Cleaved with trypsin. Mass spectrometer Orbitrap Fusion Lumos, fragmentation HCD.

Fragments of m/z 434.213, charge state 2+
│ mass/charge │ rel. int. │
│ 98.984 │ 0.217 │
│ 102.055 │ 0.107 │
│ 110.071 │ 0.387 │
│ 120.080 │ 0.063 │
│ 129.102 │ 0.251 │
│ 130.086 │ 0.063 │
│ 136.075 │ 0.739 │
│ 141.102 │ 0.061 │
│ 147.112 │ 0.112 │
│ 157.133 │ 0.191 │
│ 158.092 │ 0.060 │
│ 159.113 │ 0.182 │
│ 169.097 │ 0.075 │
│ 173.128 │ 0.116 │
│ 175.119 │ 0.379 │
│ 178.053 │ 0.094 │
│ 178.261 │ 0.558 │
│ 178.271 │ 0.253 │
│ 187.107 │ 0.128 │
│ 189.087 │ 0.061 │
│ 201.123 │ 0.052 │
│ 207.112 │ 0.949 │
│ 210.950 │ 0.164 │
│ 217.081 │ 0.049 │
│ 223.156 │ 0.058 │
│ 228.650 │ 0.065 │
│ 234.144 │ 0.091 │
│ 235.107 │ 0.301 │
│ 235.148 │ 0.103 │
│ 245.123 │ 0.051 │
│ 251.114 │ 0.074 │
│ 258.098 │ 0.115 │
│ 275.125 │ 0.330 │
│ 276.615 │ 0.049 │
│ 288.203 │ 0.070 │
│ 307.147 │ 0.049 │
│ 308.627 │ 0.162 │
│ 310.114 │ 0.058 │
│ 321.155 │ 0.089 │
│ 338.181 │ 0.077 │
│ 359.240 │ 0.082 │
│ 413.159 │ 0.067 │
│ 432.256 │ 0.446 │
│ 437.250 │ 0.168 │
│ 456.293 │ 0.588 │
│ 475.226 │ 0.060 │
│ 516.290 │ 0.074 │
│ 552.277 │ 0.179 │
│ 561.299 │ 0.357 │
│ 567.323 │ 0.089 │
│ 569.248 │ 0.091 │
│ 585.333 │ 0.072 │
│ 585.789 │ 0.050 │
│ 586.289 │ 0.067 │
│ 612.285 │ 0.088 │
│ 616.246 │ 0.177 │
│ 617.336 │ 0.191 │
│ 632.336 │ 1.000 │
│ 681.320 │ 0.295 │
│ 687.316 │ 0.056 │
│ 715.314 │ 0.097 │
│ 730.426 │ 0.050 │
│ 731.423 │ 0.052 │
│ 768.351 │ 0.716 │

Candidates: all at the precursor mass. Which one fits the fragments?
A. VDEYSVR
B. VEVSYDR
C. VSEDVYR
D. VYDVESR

VSEDVYR, labeled C.

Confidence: almost certain
Fragment matches: 102.055 immonium E | 136.075 immonium Y | 158.092 y1-NH3 | 159.113 a2 | 169.097 b2-H2O | 175.119 y1 | 187.107 b2 | 321.155 y2-NH3 | 338.181 y2 | 437.250 y3 | 552.277 y4 | 681.320 y5 | 768.351 y6